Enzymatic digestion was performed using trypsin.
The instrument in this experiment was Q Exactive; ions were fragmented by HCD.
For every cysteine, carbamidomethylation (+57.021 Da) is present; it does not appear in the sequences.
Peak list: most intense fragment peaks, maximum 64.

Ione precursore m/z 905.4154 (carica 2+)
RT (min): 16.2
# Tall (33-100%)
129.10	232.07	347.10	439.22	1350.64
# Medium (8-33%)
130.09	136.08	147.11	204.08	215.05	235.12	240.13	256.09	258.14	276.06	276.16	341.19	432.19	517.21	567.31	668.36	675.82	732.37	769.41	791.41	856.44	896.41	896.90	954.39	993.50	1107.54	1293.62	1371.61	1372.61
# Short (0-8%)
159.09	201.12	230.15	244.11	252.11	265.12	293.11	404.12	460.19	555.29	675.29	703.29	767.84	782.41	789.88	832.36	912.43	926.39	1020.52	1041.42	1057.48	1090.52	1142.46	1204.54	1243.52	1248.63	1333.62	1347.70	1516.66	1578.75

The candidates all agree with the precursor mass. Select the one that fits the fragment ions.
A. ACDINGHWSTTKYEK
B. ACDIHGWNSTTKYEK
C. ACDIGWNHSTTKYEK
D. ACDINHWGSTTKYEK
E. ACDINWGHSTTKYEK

Best fit: C
Matching b and y ions: 22 for A, 22 for B, 27 for C, 22 for D and 23 for E.

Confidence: 0.99
Ions assigned:
129.10	y1-H2O
130.09	y1-NH3
136.08	imm Y
147.11	y1
159.09	imm W
204.08	a2
230.15	internal-TK
232.07	b2
244.11	internal-GW
252.11	internal-NH
258.14	y2-H2O
265.12	internal-YE-CO
276.06	internal-CD
276.16	y2
293.11	internal-YE
347.10	b3
432.19	a4
439.22	y3
460.19	b4
517.21	b5
567.31	y4
668.36	y5
675.29	a6
675.82	y11²⁺
703.29	b6
732.37	y12²⁺
767.84	b13²⁺
769.41	y6
789.88	y13²⁺
832.36	b14²⁺
856.44	y7
896.41	precursor-H2O²⁺
896.90	precursor-NH3²⁺
926.39	a8
954.39	b8
993.50	y8
1041.42	b9
1090.52	y9-NH3
1107.54	y9
1142.46	b10
1243.52	b11
1293.62	y10
1333.62	y11-NH3
1350.64	y11
1371.61	b12
1372.61	b12 M+1
1516.66	b13-H2O
1578.75	y13